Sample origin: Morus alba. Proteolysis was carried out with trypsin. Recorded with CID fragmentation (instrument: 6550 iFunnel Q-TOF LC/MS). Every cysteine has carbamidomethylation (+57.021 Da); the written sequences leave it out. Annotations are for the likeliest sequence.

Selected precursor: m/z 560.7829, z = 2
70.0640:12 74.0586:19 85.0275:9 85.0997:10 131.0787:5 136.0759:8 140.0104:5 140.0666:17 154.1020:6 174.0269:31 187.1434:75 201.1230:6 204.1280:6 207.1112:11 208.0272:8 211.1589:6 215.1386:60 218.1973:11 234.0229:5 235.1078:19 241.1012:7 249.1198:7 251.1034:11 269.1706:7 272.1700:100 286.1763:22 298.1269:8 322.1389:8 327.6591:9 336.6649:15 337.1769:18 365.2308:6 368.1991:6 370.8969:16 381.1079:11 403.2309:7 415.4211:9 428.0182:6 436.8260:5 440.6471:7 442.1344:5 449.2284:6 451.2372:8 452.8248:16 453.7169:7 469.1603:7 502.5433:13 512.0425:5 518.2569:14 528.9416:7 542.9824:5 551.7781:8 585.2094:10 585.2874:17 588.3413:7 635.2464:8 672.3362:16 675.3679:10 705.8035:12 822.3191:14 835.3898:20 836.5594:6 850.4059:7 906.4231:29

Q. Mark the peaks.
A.
272.17: y2+
187.14: a2+
215.14: b2+
906.42: y8+
286.18: b3+
835.39: y7+
74.06: a1+
235.11: internal AY
585.29: y5+
672.34: y6+
336.66: y6++
518.26: b5-H2O+
70.06: Imm-P
207.11: internal AY-CO
251.10: internal YS
327.66: y6-H2O++
551.78: p-H2O++
136.08: Imm-Y
322.14: internal AYS
453.72: y8++
449.23: b4+

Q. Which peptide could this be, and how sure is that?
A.
#1 TLAYSPTDPR 98%

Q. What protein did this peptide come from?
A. WD repeat-containing protein 61 (L484_027335, W9QJV4, Morus notabilis), residues 205 to 214.

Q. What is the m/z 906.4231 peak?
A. The ion at m/z 906.4231 is y8+, corresponding to the last 8 residues (AYSPTDPR), charge 1+.

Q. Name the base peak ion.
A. The peak at m/z 272.1700 is assigned to y2+, which represents the last 2 residues (PR), charge 1+.

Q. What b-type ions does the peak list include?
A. b2, b3 and b4.